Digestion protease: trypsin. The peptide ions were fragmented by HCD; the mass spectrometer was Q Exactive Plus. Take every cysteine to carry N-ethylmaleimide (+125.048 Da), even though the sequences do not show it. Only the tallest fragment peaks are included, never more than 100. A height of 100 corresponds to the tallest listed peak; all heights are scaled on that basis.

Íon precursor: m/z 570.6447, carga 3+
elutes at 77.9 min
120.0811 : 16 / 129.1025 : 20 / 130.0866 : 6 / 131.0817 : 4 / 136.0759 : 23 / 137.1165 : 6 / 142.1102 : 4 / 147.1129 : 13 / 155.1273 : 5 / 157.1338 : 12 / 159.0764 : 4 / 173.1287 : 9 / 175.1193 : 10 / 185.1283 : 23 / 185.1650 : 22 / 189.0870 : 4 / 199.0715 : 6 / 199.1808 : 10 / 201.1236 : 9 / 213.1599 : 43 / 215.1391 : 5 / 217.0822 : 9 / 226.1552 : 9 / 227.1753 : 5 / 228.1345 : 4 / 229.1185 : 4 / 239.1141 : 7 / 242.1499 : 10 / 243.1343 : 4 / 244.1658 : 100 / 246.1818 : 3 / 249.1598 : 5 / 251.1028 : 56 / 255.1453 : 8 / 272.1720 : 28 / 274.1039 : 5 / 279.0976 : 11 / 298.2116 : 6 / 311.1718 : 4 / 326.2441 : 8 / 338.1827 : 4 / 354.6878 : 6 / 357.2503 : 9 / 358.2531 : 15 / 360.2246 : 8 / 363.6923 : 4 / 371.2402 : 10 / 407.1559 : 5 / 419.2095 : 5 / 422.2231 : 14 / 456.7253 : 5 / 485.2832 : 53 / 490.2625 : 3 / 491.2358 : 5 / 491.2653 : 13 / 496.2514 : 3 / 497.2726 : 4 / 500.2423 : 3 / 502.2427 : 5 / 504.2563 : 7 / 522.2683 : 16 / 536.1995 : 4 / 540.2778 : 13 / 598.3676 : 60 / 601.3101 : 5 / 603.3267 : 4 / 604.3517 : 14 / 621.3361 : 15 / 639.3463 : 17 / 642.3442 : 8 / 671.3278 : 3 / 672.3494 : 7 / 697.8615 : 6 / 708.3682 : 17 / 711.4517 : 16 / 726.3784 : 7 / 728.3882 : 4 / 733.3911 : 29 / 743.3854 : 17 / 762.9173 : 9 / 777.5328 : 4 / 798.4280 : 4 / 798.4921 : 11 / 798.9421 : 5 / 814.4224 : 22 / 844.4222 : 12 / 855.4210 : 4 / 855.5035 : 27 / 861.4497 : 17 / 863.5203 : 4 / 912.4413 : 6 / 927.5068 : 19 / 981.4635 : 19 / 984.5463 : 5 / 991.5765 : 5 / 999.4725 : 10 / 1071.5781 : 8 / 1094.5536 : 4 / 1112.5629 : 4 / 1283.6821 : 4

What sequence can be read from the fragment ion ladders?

The neutral mass of the precursor (m/z 570.6447, 3+) is 1708.912 Da.

From a start of water plus a proton (19.018), the y ions read from the C-terminal end:
y1 175.1193: +156.1015 = R
y2 272.1720: +97.0527 = P
y3 371.2402: +99.0682 = V
y4 485.2832: +114.0430 = N
y5 598.3676: +113.0844 = L/I
y6 711.4517: +113.0841 = L/I
y8 855.5035: +144.0518 = perhaps G + S (order unknown)
y9 984.5463: +129.0428 = E
y10 1071.5781: +87.0318 = S
From: last y ion; to: whole peptide (MH+); difference: 638.34 = a gap, left open

The b series goes from the N-terminus, and its starting value is a proton (1.007):
b2 239.1141: +238.1068 = perhaps H + T (order unknown)
b3 338.1827: +99.0686 = V
b5 540.2778: +202.0951 = perhaps A + M, or T + T (order unknown)
b6 639.3463: +99.0685 = V
b7 726.3784: +87.0321 = S
b8 855.4210: +129.0426 = E
b9 912.4413: +57.0203 = G
b10 999.4725: +87.0312 = S
b11 1112.5629: +113.0904 = L/I

Reading, N- to C-terminus: {238.1068}V{202.0951}VSEGSLLNVPR (unresolved stretches are given as masses). L stands for leucine or isoleucine, which have the same mass.

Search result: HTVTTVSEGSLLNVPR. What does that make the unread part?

HT weighs 238.107, for the gap of 238.1068.
TT weighs 202.095, for the gap of 202.0951.
Calculated mass 1708.911 Da; observed 1708.912 Da.

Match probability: 99%
Labelled peaks:
y1+	175.12
y2+	272.17
y3+	371.24
y4+	485.28
y5+	598.37
y6+	711.45
y8+	855.50
y9+	984.55
y10+	1071.58
b2+	239.11
b3+	338.18
b5+	540.28
b6+	639.35
b7+	726.38
b7++	363.69
b8+	855.42
b9+	912.44
b9++	456.73
b10+	999.47
b10++	500.24
b11+	1112.56
y2-NH3+	255.15
b5-H2O+	522.27
b6-H2O+	621.34
b6-H2O++	311.17
b7-H2O+	708.37
b7-H2O++	354.69
b8-H2O++	419.21
b10-H2O+	981.46
b10-H2O++	491.24
b11-H2O+	1094.55
internal SEG	274.10